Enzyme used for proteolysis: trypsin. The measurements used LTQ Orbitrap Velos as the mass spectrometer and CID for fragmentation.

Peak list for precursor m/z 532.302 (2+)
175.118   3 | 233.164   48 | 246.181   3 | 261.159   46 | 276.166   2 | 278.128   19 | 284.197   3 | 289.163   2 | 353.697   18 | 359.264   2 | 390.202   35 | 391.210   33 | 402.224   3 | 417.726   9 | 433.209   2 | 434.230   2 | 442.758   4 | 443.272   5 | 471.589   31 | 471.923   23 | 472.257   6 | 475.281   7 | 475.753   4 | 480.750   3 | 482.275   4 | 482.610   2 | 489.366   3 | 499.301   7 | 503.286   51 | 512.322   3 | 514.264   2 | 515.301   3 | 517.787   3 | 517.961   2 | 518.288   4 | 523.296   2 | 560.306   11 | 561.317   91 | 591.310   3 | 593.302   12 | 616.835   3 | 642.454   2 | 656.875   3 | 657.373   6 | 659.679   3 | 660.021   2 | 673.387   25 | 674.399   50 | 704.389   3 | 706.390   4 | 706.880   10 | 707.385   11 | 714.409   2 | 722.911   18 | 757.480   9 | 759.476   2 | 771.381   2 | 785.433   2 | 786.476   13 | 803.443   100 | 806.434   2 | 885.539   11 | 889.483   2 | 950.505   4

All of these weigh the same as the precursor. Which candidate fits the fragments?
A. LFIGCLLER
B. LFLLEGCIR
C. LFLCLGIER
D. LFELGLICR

LFELGLICR, choice D. Match counts for b and y ions: 7 for A, 9 for B, 7 for C and 16 for D.

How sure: 99%
Assignments: 175.118: y1, 233.164: a2, 261.159: b2, 278.128: y2, 284.197: internal-LGL, 390.202: b3, 391.210: y3, 402.224: y7++, 475.753: y8++, 503.286: b4, 523.296: parent-H2O++, 560.306: b5, 561.317: y5, 657.373: y6-NH3, 673.387: b6, 674.399: y6, 785.433: y7-H2O, 786.476: b7, 803.443: y7, 889.483: b8, 950.505: y8